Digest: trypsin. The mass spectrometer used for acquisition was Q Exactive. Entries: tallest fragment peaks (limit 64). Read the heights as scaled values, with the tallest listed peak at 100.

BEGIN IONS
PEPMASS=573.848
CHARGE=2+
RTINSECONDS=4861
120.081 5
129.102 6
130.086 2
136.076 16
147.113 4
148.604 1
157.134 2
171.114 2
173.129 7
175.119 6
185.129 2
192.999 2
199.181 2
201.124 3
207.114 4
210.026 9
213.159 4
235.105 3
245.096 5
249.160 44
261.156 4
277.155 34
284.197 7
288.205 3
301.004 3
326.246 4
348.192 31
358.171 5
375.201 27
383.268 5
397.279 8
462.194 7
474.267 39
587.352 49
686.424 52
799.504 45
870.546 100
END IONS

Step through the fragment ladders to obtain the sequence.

The precursor's neutral mass is 1145.681 Da, given m/z 573.848 and charge 2+.

y ions in order from the C-terminus, measured from water plus a proton (19.018):
y1 147.113: +128.095 = K
y2 261.156: +114.043 = N
y3 375.201: +114.045 = N
y4 474.267: +99.066 = V
y5 587.352: +113.085 = L/I
y6 686.424: +99.072 = V
y7 799.504: +113.080 = L/I
y8 870.546: +71.042 = A
Last y ion to whole peptide (MH+): 276.14 = a gap that fits L/I + Y (order open)

The b series is read from the N-terminus and starts from a proton (1.007):
b2 277.155: +276.148 = a gap that fits L/I + Y (order open)
b3 348.192: +71.037 = A

That gives <gap 276.148>ALVLVNNK; these steps do not settle the rest. Read L as L or I.

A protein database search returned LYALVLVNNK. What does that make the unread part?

Gap 276.148 -> LY (276.147)
Calculated mass 1145.681 Da; observed 1145.681 Da.

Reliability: 0.99
Marked peaks:
- y1-H2O, 129.10
- y1-NH3, 130.09
- imm. Y, 136.08
- y1, 147.11
- AL-CO internal, 157.13
- AL internal, 185.13
- YA-CO internal, 207.11
- LV internal, 213.16
- YA internal, 235.11
- a2, 249.16
- y2, 261.16
- b2, 277.16
- ALV internal, 284.20
- LVL internal, 326.25
- b3, 348.19
- y3-NH3, 358.17
- y3, 375.20
- ALVL internal, 397.28
- y4, 474.27
- y5, 587.35
- y6, 686.42
- y7, 799.50
- y8, 870.55